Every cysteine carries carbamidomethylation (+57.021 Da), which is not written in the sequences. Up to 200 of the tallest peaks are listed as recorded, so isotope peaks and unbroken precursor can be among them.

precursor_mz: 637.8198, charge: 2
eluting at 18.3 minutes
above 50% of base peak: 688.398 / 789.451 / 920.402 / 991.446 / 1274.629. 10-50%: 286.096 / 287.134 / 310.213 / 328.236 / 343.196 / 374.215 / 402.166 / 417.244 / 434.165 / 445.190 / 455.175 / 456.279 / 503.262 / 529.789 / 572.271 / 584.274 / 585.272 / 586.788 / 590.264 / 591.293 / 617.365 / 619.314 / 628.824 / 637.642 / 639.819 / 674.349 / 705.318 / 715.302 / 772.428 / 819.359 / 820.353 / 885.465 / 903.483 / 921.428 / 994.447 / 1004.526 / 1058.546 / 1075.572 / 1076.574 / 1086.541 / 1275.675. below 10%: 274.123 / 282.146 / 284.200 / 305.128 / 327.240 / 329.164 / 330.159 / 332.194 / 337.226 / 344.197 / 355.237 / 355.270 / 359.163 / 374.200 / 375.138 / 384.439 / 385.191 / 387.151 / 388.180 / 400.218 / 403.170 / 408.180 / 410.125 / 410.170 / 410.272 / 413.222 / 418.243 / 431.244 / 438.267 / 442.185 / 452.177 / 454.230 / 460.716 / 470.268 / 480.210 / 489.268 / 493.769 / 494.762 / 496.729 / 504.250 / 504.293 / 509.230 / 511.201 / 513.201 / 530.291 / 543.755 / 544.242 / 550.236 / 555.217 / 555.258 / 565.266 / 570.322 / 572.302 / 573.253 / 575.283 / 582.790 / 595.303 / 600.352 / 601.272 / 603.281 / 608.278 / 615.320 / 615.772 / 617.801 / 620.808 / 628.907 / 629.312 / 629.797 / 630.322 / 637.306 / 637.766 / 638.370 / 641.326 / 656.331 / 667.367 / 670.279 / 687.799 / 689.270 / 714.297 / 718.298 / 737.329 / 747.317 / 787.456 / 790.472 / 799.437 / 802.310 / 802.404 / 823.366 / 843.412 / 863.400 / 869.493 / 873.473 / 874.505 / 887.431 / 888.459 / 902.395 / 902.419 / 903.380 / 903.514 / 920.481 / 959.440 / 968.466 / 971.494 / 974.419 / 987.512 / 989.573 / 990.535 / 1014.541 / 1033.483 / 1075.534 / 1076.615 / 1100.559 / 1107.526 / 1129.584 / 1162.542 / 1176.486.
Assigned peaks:
mz,ion
1274.629,parent
920.402,y9
991.446,y10
705.318,y7
503.262,y5
374.215,y4
343.196,internal GIAT
456.279,b5
287.134,y6-NH3 2+
572.271,y6-H2O
819.359,y8
402.166,internal ATND
628.824,parent-H2O 2+
327.240,a4
902.395,y9-H2O
573.253,y6-NH3
903.380,y9-NH3
543.755,y11-H2O 2+
629.312,parent-NH3 2+
460.716,y9 2+
570.322,b6
355.237,b4
438.267,b5-H2O
284.200,b3
400.218,internal IATN
344.197,internal GIAT isotope
974.419,y10-NH3
337.226,b4-H2O
Putative peptide: LGIATNDSEAGAR
Estimated probability: 99%
PTMs: none; Formula: C51H87N17O21; Share of listed intensity explained: 28%; Bonds covered: 6 of 12; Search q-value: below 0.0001; Protein: phosphoglycolate phosphatase (BruAb1_0313, Q57F71); Protein positions: 131-143; Precursor neutral mass: 1273.625 Da

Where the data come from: The sample derives from Brucella abortus. The sample: material: cell lysate; extract: Strep-tag affinity pull-down of MpcA (MagStrep XT beads). Digestion: trypsin. Data acquired on timsTOF Pro.